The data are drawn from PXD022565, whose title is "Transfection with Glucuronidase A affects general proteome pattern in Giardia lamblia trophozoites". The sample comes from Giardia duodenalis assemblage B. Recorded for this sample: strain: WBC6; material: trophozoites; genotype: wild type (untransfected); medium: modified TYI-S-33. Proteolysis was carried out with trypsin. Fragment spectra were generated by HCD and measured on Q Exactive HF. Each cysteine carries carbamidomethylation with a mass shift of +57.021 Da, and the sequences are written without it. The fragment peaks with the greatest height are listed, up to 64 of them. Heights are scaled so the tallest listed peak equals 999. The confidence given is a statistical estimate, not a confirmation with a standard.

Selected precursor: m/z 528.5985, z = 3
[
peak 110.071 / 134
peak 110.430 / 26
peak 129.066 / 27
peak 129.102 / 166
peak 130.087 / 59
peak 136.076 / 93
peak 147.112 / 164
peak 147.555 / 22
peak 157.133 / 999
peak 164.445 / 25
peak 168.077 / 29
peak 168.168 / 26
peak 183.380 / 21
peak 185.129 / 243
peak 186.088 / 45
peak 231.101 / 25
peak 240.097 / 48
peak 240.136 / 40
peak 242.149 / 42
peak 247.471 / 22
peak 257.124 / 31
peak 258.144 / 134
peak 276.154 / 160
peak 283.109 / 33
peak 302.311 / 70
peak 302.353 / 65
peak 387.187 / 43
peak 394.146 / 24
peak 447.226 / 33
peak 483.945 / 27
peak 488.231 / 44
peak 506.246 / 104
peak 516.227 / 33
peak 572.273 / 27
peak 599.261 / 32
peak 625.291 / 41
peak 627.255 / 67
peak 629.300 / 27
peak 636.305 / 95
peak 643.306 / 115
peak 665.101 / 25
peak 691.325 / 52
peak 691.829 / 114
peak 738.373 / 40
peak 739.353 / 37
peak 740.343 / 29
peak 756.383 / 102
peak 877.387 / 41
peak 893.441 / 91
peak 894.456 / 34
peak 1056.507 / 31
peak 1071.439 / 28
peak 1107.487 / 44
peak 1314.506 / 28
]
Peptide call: AIQGASYHLHTEEK
Chance of being right: 99%
Modified residues: none; Monoisotopic mass: 1582.7740 Da; Matched intensity: 79%; Bonds covered: 10 of 13; Residues the ladder does not order: A1-I2, G4-A5, T11-E12
Ions assigned:
157.133,a2
185.129,b2
129.102,y1-H2O
147.112,y1
276.154,y2
110.071,imm(H)
258.144,y2-H2O
643.306,y5
691.829,y12-NH3++
506.246,y4
756.383,y6
636.305,y11++
136.076,imm(Y)
893.441,y7
130.087,y1-NH3
691.325,y12-H2O++
186.088,internal-QG
488.231,y4-H2O
387.187,y3-H2O
242.149,internal-IQ
625.291,y5-H2O
738.373,y6-H2O
739.353,y6-NH3
447.226,y7++
257.124,internal-QGA
1056.507,y8
572.273,y9++
129.066,internal-GA